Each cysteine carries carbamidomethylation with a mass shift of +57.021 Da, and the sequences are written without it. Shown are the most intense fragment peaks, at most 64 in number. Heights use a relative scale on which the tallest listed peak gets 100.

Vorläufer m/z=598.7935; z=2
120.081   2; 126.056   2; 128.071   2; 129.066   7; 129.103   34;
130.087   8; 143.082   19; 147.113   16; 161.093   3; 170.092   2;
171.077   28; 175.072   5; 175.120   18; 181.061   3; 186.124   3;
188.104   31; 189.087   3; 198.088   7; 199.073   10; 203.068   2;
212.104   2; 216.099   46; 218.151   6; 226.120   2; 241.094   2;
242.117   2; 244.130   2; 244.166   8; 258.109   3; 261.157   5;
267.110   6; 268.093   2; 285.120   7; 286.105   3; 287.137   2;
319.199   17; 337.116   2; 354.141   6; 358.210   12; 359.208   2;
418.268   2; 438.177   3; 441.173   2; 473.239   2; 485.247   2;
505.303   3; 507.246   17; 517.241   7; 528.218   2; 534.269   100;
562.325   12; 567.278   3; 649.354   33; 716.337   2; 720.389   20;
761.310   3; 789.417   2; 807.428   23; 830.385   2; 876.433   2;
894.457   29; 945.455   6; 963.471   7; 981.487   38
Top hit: NTSSSASGSVTAK
P(correct): 99%
Other contenders: -
Elemental formula: C46H81N15O22 | Cleavages seen: 11 of 12
Explained peaks:
147.113	y1
218.151	y2
319.199	y3
418.268	y4
505.303	y5
562.325	y6
649.354	y7
720.389	y8
807.428	y9
894.457	y10
981.487	y11
216.099	b2
129.103	y1-H2O
130.087	y1-NH3
789.417	y9-H2O
963.471	y11-H2O
198.088	b2-H2O
199.073	b2-NH3
285.120	b3-H2O
286.105	b3-NH3
761.310	b9-H2O
188.104	a2
161.093	int(TS-CO)
171.077	int(TS-H2O)
175.072	int(SS)
189.087	int(TS)
226.120	int(GSV-H2O)
244.130	int(GSV)

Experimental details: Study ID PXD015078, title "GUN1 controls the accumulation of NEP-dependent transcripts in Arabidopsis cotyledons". Material from Arabidopsis thaliana was analysed. The sample: strain: Col-0; genotype: wild type; material: seedlings (cotyledons); treatment: lincomycin; time: 6 days after sowing; extract: soluble protein fraction. Digested with trypsin. The instrument used was Q Exactive.